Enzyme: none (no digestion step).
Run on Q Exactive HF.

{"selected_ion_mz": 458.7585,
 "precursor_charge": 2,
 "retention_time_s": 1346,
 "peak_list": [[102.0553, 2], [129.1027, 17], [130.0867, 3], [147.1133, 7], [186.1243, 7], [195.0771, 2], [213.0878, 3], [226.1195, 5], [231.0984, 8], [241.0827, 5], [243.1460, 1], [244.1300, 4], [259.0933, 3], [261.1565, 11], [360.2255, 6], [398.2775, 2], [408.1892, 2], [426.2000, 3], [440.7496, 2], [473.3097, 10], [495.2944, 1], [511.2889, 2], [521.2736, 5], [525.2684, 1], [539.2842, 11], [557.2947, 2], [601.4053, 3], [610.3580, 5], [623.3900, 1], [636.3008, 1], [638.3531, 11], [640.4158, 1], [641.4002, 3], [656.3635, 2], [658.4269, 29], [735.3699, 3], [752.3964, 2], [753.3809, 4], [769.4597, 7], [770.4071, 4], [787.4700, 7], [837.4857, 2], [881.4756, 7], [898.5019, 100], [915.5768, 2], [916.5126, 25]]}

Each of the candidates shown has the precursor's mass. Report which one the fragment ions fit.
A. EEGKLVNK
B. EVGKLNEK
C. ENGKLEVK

A: EEGKLVNK. b and y ions matched: 11 for A, 3 for B and 3 for C.

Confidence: confident
Peaks accounted for: 147.1133 y1; 261.1565 y2; 360.2255 y3; 473.3097 y4; 601.4053 y5; 658.4269 y6; 787.4700 y7; 259.0933 b2; 557.2947 b5; 656.3635 b6; 770.4071 b7; 129.1027 y1-H2O; 130.0867 y1-NH3; 243.1460 y2-H2O; 244.1300 y2-NH3; 641.4002 y6-NH3; 769.4597 y7-H2O; 241.0827 b2-H2O; 426.2000 b4-H2O; 539.2842 b5-H2O; 638.3531 b6-H2O; 752.3964 b7-H2O; 753.3809 b7-NH3; 102.0553 a1; 231.0984 a2; 916.5126 p; 186.1243 internal GK; 398.2775 internal GKLV